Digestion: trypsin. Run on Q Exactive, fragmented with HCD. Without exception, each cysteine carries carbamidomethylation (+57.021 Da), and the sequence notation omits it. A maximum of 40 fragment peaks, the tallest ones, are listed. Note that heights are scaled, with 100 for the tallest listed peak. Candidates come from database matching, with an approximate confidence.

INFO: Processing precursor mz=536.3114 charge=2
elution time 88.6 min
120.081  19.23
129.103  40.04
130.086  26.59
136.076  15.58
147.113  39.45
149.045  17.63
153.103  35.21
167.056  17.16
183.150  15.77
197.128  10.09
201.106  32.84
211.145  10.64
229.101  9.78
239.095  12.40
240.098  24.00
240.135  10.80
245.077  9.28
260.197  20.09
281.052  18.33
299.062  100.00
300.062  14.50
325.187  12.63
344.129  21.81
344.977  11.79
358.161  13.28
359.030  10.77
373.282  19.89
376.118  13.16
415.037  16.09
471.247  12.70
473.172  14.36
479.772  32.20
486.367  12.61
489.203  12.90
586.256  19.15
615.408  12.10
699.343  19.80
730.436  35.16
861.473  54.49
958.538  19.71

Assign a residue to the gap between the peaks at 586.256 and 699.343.
The difference is 113.087, which corresponds to leucine or isoleucine (L/I), residue mass 113.084.

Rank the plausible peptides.
LPMDEILLK - 99%

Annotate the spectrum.
129.103: y1-H2O
130.086: y1-NH3
147.113: y1
183.150: a2
201.106: int. PM-CO
211.145: b2
229.101: int. PM
245.077: int. DE
260.197: y2
344.129: int. PMD
358.161: int. DEI
373.282: y3
376.118: int. MDE
471.247: int. DEIL
473.172: int. PMDE
479.772: y8++
486.367: y4
489.203: int. MDEI
586.256: b5
615.408: y5
699.343: b6
730.436: y6
861.473: y7
958.538: y8

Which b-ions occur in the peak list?
b2, b5 and b6.